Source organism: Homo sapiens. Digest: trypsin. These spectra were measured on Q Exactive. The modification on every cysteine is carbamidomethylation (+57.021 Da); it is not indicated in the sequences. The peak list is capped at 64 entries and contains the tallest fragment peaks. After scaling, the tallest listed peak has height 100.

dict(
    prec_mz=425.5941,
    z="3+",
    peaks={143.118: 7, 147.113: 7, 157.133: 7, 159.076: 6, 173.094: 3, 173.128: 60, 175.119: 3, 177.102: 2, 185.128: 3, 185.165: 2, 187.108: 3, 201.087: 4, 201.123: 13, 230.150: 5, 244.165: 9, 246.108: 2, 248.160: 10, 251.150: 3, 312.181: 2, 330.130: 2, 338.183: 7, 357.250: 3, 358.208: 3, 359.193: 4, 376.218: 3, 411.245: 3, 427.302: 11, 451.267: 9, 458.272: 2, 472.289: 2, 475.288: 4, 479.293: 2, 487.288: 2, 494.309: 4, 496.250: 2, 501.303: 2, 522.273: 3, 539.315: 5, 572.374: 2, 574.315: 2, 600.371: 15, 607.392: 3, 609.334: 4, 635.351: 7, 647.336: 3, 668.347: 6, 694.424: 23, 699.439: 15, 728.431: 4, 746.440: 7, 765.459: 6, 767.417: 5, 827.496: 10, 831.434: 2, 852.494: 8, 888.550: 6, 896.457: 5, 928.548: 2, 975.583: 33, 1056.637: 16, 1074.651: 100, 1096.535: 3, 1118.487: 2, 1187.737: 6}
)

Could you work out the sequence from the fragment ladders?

Precursor (3+) at m/z 425.5941: neutral mass 1273.760 Da.

The y series goes from the C-terminus, and its starting value is water plus a proton (19.018):
y1 147.113: +128.095 = K
y2 248.160: +101.047 = T
y3 376.218: +128.058 = Q
y4 475.288: +99.070 = V
y? 746.440: +271.152 = residues left unassigned
y? 888.550: +142.110 = K(+14.02)
y? 975.583: +87.033 = S
y? 1074.651: +99.068 = V
y? 1187.737: +113.086 = L/I
Delta mass, final y ion to intact peptide (MH+): 87.03 = S

Partial sequence: SLVSK[Methyl][271.152 Da]VQTK. L stands for leucine or isoleucine, which have the same mass.

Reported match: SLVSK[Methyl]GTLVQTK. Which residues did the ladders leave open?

- GTL: calculated 271.153, observed 271.152
Total: 1273.761 Da calculated, 1273.760 Da from the precursor.

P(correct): 90%
Peak identities:
- y1, 147.113
- y2, 248.160
- y3, 376.218
- y4, 475.288
- y7, 746.440
- y8, 888.550
- y9, 975.583
- y10, 1074.651
- y11, 1187.737
- b2, 201.123
- y2-H2O, 230.150
- y3-H2O, 358.208
- y3-NH3, 359.193
- y7-H2O, 728.431
- y9-H2O++, 479.293
- y10-H2O, 1056.637
- a2, 173.128
- int(GT), 159.076
- int(VS), 187.108